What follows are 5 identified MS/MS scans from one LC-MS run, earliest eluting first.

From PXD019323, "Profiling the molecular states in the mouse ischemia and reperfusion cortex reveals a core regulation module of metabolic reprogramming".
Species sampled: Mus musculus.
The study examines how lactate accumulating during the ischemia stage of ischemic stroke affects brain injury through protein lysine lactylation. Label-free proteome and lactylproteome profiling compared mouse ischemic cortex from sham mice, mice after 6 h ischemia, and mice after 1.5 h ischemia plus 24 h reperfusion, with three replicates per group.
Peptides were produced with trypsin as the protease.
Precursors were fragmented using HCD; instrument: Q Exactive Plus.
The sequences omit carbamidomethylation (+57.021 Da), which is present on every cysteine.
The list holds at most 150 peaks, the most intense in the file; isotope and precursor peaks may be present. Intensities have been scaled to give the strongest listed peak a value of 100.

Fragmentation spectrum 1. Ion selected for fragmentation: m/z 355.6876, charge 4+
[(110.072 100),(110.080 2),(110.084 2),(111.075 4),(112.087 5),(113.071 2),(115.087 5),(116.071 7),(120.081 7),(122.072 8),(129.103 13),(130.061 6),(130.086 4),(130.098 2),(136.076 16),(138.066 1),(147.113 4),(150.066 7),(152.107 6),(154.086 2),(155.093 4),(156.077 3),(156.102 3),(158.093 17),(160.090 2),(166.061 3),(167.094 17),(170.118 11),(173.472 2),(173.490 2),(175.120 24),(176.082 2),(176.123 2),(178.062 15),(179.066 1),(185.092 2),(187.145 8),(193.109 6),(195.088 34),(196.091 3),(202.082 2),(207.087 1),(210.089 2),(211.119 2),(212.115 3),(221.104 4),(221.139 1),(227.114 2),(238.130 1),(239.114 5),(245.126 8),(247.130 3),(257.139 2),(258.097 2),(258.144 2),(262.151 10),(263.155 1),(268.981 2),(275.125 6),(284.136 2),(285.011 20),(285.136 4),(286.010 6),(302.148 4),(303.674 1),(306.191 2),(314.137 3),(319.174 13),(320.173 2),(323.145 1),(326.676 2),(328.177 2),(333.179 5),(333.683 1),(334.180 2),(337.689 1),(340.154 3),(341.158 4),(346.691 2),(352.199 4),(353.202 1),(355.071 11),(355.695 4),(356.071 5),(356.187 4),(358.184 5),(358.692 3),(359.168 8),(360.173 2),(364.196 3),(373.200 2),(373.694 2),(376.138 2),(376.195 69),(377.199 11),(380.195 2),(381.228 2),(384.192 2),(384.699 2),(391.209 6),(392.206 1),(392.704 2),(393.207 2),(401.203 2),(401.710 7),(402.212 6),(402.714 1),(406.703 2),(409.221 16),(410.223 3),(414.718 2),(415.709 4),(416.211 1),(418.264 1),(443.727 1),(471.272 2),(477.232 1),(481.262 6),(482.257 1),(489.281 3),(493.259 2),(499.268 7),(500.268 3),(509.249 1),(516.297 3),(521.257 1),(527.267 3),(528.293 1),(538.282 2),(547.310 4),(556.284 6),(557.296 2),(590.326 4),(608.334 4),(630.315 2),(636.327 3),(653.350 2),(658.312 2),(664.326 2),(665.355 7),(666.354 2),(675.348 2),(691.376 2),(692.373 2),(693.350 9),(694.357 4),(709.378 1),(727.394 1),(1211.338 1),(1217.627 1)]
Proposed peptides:
- GHK(+86.04)FHHTIGGSR (strong)
Modified residues: hydroxyisobutyrylation on K3; Bond coverage: 10 of 11; Species: Mus musculus; Observed mass: 1418.721 Da
Annotated peaks:
110.072  imm(H)
376.195  y4+
195.088  b2+
175.120  y1+
167.094  a2+
158.093  y1-NH3+
409.221  b3+
319.174  y3+
377.199  y4+ 13C
262.151  y2+
693.350  b5+
359.168  y4-NH3+
245.126  y2-NH3+
499.268  int. HK(+86.04)F
120.081  imm(F)
665.355  a5+
275.125  int. HH
556.284  b4+
391.209  b3-H2O+
239.114  int. HT
112.087  imm(R-NH3)
358.184  y4-H2O+
694.357  b5+ 13C
302.148  y3-NH3+
111.075  imm(H) 13C
352.199  int. HK(+86.04)
285.136  int. FH
590.326  y6+
415.709  b6++
221.104  int. HT-H2O
410.223  b3+ 13C
196.091  b2+ 13C
247.130  int. HH-CO
364.196  y7++
636.327  int. HK(+86.04)FH
500.268  int. HK(+86.04)F 13C
489.281  y5+
211.119  int. HT-CO
666.354  a5+ 13C
160.090  y3++
176.123  y1+ 13C
202.082  int. GGS
471.272  y5-H2O+
360.173  y4-NH3+ 13C
257.139  int. FH-CO
381.228  a3+
538.282  b4-H2O+
406.703  b6-H2O++
528.293  a4+
263.155  y2+ 13C
727.394  y7+
416.211  b6++ 13C
353.202  int. HK(+86.04) 13C
709.378  y7-H2O+

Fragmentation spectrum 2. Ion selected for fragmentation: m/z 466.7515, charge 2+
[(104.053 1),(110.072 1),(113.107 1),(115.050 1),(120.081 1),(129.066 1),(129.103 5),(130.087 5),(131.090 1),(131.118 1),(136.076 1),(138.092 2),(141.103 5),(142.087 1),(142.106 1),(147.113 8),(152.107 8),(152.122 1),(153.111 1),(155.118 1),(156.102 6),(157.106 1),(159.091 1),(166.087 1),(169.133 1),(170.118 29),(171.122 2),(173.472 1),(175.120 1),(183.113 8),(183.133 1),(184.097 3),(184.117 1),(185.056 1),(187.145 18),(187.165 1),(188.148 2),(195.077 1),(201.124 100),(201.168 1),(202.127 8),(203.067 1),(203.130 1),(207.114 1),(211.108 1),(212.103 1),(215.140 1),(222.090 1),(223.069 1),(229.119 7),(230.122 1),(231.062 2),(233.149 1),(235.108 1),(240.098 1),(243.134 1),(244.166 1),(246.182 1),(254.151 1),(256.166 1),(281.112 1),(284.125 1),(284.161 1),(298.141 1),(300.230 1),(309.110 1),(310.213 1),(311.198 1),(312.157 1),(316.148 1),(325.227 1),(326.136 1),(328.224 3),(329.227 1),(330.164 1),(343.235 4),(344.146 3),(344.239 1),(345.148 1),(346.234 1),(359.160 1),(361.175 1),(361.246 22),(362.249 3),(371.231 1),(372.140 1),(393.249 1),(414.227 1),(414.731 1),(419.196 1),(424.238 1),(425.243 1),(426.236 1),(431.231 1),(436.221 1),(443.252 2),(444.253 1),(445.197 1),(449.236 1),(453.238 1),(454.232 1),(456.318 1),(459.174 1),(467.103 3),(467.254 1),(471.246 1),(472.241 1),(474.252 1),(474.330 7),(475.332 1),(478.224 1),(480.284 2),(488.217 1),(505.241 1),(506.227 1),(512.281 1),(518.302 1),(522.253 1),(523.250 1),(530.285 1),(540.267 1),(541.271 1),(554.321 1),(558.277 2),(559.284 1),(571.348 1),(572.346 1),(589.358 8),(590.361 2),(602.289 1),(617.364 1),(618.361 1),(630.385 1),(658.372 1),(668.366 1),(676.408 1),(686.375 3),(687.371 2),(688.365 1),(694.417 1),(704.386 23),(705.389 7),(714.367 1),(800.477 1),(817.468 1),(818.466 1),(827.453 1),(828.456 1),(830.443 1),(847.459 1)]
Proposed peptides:
- DLDDLK(+86.04)K (strong)
Modified residues: hydroxyisobutyrylation on K6; Bond coverage: 6 of 6; Observed mass: 931.488 Da
Annotated peaks:
201.124  a2+
704.386  y5+
361.246  y2+
589.358  y4+
147.113  y1+
202.127  a2+ 13C
229.119  b2+
474.330  y3+
705.389  y5+ 13C
129.103  y1-H2O+
130.087  y1-NH3+
343.235  y2-H2O+
362.249  y2+ 13C
344.146  b3+
686.375  y5-H2O+
328.224  int. LK(+86.04)
231.062  int. DD
590.361  y4+ 13C
443.252  int. DLK(+86.04)
558.277  int. DDLK(+86.04)
475.332  y3+ 13C
326.136  b3-H2O+
316.148  a3+
300.230  int. LK(+86.04)-CO
329.227  int. LK(+86.04) 13C
459.174  b4+
203.067  int. DD-CO
344.239  y2-H2O+ 13C
230.122  b2+ 13C
571.348  y4-H2O+
456.318  y3-H2O+
444.253  int. DLK(+86.04) 13C
559.284  int. DDLK(+86.04) 13C
817.468  y6+
211.108  b2-H2O+
345.148  b3+ 13C
818.466  y6+ 13C
203.130  a2+ 13C2
131.090  y1-NH3+ 13C

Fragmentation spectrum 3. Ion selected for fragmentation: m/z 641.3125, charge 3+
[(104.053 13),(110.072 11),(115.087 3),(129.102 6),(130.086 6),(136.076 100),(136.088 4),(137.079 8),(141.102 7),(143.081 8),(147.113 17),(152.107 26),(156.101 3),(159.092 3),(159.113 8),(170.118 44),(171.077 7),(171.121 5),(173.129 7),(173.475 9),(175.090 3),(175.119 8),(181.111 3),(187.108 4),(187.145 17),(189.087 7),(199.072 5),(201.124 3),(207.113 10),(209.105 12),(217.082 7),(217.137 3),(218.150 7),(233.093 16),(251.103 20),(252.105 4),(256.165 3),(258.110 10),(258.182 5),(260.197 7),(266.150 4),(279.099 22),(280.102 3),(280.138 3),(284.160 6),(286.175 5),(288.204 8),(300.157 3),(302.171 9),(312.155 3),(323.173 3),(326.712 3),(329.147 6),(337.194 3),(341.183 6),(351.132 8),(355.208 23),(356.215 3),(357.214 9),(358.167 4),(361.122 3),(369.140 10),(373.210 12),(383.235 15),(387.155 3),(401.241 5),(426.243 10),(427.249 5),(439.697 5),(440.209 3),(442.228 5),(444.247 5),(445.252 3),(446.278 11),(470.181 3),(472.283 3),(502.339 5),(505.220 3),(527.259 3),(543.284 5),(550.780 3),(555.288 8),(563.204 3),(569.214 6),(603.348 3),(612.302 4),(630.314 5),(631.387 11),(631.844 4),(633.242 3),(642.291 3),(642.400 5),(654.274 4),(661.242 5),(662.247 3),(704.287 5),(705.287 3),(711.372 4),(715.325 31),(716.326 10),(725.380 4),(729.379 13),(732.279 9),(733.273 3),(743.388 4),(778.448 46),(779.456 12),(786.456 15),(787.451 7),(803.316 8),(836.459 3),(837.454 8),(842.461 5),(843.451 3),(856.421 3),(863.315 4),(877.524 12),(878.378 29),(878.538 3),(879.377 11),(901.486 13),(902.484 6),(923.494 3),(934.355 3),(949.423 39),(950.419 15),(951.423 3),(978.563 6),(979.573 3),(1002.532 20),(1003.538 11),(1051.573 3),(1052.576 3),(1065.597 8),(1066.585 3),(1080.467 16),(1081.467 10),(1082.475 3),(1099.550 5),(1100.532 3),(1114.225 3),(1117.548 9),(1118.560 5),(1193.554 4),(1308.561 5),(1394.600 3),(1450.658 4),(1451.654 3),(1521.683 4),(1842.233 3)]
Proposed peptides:
- VSK(+86.04)AAADLMAYCEAHAK (strong)
Modified residues: hydroxyisobutyrylation on K3; Bond coverage: 14 of 16; Species: Mus musculus; Observed mass: 1920.916 Da
Annotated peaks:
136.076  imm(Y)
949.423  y8+
715.325  y6+
878.378  y7+
355.208  y3+
147.113  y1+
1080.467  y9+
383.235  b3-H2O+
950.419  y8+ 13C
104.053  imm(M)
729.379  b7+
373.210  int. SK(+86.04)A
110.072  imm(H)
879.377  y7+ 13C
1081.467  y9+ 13C
426.243  y4+
716.326  y6+ 13C
258.110  int. AAD
357.214  int. K(+86.04)AA
555.288  y5+
137.079  imm(Y) 13C
159.113  a2+
218.150  y2+
129.102  y1-H2O+
130.086  y1-NH3+
329.147  int. AAAD
444.247  int. SK(+86.04)AA
401.241  b3+
427.249  y4+ 13C
842.461  b8+
439.697  y7++
1308.561  y11+
358.167  y6++
1193.554  y10+
187.108  b2+
1521.683  y14+
711.372  b7-H2O+
1450.658  y13+
951.423  y8+ 13C2
300.157  int. ADL
472.283  b4+
361.122  int. CEA
1082.475  y9+ 13C2
356.215  y3+ 13C
201.124  b3++
1451.654  y13+ 13C
445.252  int. SK(+86.04)AA 13C

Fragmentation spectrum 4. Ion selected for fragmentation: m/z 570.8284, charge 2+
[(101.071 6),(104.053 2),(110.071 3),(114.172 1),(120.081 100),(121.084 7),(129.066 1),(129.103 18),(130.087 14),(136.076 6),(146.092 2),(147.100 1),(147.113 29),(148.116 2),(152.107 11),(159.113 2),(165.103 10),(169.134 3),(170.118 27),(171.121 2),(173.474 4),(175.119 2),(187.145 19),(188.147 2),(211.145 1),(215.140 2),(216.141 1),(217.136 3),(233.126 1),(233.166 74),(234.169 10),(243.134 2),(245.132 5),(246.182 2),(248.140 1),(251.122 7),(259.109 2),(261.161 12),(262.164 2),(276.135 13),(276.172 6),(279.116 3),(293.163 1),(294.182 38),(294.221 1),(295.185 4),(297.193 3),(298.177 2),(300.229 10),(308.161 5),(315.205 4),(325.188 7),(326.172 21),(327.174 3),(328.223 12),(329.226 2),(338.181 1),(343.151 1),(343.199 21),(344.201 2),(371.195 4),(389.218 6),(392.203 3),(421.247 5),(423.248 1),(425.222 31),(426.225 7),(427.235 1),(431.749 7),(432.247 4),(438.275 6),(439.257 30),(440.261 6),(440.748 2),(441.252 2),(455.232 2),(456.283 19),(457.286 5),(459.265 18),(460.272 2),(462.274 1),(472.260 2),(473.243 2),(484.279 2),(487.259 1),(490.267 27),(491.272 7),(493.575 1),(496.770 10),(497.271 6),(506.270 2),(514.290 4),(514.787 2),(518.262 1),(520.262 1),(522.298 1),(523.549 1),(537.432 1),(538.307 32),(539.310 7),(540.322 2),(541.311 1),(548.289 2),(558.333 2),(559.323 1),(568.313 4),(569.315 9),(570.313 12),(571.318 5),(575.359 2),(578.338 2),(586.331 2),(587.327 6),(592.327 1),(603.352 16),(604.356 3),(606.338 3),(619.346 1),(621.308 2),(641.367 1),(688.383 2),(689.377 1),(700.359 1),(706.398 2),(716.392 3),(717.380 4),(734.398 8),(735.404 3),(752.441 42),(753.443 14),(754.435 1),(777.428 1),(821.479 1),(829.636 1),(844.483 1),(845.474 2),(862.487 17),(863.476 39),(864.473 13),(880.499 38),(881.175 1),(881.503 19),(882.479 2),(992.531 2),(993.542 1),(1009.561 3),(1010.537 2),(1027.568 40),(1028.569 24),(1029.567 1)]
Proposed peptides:
- IFQK(+86.04)LMFK (strong)
Modified residues: hydroxyisobutyrylation on K4; Bond coverage: 7 of 7; Species: Mus musculus; Observed mass: 1139.642 Da
Annotated peaks:
120.081  imm(F)
233.166  a2+
752.441  y5+
1027.568  y7+
863.476  y6-NH3+
294.182  y2+
880.499  y6+
538.307  y4+
425.222  y3+
147.113  y1+
490.267  int. FQK(+86.04)
1028.569  y7+ 13C
343.199  int. QK(+86.04)
456.283  int. QK(+86.04)L
881.503  y6+ 13C
129.103  y1-H2O+
459.265  int. K(+86.04)LM
603.352  b4+
753.443  y5+ 13C
130.087  y1-NH3+
864.473  y6-NH3+ 13C
276.135  int. FQ
328.223  int. K(+86.04)L
261.161  b2+
300.229  int. K(+86.04)L-CO
234.169  a2+ 13C
121.084  imm(F) 13C
539.310  y4+ 13C
251.122  int. MF-CO
491.272  int. FQK(+86.04) 13C
426.225  y3+ 13C
587.327  int. QK(+86.04)LM
101.071  imm(Q)
276.172  y2-H2O+
389.218  b3+
245.132  int. LM
457.286  int. QK(+86.04)L 13C
295.185  y2+ 13C
315.205  int. QK(+86.04)-CO
514.290  y7++
604.356  b4+ 13C
606.338  int. K(+86.04)LMF
217.136  int. LM-CO
279.116  int. MF
392.203  int. LMF
344.201  int. QK(+86.04) 13C
1010.537  y7-NH3+
575.359  a4+
586.331  b4-NH3+
329.226  int. K(+86.04)L 13C
460.272  int. K(+86.04)LM 13C
262.164  b2+ 13C
148.116  y1+ 13C
440.748  y6++
441.252  y6++ 13C
104.053  imm(M)
1029.567  y7+ 13C2
248.140  int. FQ-CO

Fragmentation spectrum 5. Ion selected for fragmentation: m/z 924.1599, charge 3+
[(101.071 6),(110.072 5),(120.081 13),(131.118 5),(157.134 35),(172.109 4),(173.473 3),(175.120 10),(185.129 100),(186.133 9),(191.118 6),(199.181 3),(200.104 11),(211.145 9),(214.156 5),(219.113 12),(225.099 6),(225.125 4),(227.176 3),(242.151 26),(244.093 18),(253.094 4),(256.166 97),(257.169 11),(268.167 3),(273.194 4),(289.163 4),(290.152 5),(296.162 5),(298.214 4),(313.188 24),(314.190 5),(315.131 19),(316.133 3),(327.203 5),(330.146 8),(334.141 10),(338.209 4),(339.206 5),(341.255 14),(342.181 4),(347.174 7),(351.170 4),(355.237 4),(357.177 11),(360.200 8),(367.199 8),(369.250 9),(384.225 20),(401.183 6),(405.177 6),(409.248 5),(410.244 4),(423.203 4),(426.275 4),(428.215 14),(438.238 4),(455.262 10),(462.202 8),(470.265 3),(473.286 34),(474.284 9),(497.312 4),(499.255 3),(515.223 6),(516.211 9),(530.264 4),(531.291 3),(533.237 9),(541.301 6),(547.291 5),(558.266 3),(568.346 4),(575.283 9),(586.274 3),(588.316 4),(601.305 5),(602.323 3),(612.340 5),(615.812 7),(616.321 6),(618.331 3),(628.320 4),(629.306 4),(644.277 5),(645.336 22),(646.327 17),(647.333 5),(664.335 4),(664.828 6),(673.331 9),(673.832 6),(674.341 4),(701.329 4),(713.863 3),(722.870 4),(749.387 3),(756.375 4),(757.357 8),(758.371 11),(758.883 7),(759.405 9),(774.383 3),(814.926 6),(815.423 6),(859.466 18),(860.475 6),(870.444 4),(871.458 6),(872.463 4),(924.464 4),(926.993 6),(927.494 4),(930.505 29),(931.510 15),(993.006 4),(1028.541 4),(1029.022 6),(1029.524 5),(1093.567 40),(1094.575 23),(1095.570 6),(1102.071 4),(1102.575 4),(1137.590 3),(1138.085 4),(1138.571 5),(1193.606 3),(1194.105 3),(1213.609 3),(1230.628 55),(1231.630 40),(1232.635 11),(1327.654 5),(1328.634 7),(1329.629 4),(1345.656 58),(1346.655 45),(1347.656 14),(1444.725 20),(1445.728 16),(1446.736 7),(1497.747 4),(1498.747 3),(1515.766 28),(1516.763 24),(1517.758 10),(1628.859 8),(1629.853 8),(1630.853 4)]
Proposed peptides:
- IAALQAFADQLIAVDHYAK(+86.04)GDIANR (strong)
Modified residues: hydroxyisobutyrylation on K19; Bond coverage: 22 of 24; Species: Mus musculus; Observed mass: 2769.458 Da
Annotated peaks:
185.129  b2+
256.166  b3+
1345.656  y11+
1230.628  y10+
1346.655  y11+ 13C
1231.630  y10+ 13C
1093.567  y9+
157.134  a2+
473.286  y4+
930.505  y8+
1515.766  y13+
242.151  int. LQ
313.188  int. ALQ
1516.763  y13+ 13C
1094.575  y9+ 13C
645.336  y6+
384.225  int. AALQ
1444.725  y12+
315.131  int. ADQ
859.466  y7+
244.093  int. DQ
1445.728  y12+ 13C
931.510  y8+ 13C
428.215  int. ADQL
1347.656  y11+ 13C2
341.255  a4+
120.081  imm(F)
219.113  int. AF
1232.635  y10+ 13C2
357.177  int. DQL
758.371  y13++
200.104  int. QA
257.169  b3+ 13C
175.120  y1+
334.141  int. FAD
1517.758  y13+ 13C2
186.133  b2+ 13C
673.331  y11++
369.250  b4+
360.200  y3+
1629.853  y14+ 13C
462.202  int. FADQ
1628.859  y14+
1328.634  y11-NH3+
615.812  y10++
347.174  int. QAF
1446.736  y12+ 13C2
673.832  y11++ 13C
101.071  imm(Q)
860.475  y7+ 13C
926.993  y16-NH3++
225.099  int. DH-CO
871.458  y15++
664.828  y11-NH3++
191.118  int. AF-CO
814.926  y14++
515.223  int. VDHY
405.177  int. AFAD
1095.570  y9+ 13C2
815.423  y14++ 13C
314.190  int. ALQ 13C
110.072  imm(H)
290.152  int. AFA
547.291  y9++
1327.654  y11-H2O+
214.156  int. LQ-CO
289.163  y2+
298.214  int. LIA
568.346  b6+
722.870  y12++
1102.575  y19++ 13C
588.316  y5+
253.094  int. DH
927.494  y16-NH3++ 13C
497.312  b5+
1329.629  y11-NH3+ 13C
1630.853  y14+ 13C2
172.109  int. QA-CO
423.203  int. AVDH
1497.747  y13-H2O+
1138.085  y20++ 13C
1102.071  y19++
355.237  int. QLI
993.006  y17++
426.275  int. QLIA
664.335  y11-H2O++
1028.541  y18++
1498.747  y13-H2O+ 13C
227.176  int. LI
470.265  int. DQLI
1137.590  y20++
1213.609  y10-NH3+
199.181  int. LI-CO
713.863  y12-H2O++
316.133  int. ADQ 13C
749.387  y13-H2O++